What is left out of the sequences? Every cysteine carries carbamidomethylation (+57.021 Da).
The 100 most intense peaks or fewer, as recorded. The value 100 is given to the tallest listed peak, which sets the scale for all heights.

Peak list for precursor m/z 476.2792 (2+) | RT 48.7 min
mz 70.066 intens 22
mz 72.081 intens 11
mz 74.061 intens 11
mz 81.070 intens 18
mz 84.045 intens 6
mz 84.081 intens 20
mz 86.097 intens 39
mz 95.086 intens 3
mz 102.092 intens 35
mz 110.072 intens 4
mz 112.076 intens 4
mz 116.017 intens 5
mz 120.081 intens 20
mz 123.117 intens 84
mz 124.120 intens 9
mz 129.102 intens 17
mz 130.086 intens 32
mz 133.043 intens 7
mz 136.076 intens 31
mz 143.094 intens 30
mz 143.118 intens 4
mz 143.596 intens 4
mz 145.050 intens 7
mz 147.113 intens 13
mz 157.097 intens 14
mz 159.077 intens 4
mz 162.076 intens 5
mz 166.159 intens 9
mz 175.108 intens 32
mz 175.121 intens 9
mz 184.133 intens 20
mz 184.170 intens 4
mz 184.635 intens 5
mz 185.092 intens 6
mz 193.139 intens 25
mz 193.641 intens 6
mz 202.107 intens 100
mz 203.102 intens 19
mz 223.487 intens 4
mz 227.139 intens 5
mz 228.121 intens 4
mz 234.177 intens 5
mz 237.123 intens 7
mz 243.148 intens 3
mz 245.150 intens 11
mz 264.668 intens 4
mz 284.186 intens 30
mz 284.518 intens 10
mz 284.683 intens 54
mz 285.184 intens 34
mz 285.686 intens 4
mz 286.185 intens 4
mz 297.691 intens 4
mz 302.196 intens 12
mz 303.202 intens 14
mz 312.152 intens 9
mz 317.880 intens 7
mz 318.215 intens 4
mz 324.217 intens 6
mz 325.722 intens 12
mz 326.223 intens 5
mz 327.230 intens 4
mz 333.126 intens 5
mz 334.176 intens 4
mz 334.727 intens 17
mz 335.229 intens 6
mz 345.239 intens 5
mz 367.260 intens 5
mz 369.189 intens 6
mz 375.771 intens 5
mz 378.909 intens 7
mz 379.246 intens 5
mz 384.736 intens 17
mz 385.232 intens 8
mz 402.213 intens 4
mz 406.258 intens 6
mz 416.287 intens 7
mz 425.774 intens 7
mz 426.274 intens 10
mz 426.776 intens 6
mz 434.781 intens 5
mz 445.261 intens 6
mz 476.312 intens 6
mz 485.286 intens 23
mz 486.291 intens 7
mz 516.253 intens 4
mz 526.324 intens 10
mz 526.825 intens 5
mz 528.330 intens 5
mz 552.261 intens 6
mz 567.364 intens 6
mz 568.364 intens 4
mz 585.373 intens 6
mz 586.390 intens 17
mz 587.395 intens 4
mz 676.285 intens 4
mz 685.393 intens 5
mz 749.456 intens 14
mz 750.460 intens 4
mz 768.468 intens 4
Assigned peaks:
- y1 +K, 147.113
- y6, 749.456
- b2 +TT, 203.102
- y1-H2O, 129.102
- y1-NH3, 130.086
- b2-H2O, 185.092
- a1, 74.061
- a2, 175.108
- Imm-V, 72.081
- Imm-K-NH3, 84.081
- Imm-L/I, 86.097
- Imm-F, 120.081
- y6 M+1, 750.460
Peptide call: TTLFDKVK (0.85)
Formula: C44H74N10O13 | Calculated monoisotopic mass: 950.5437 Da | Mass error: +0.2 ppm | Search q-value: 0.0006 | Order not fixed by the main ion series: L3-V7

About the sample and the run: The peptides result from digestion with trypsin. Mass spectrometer: Q Exactive HF-X. Fragmentation method: HCD.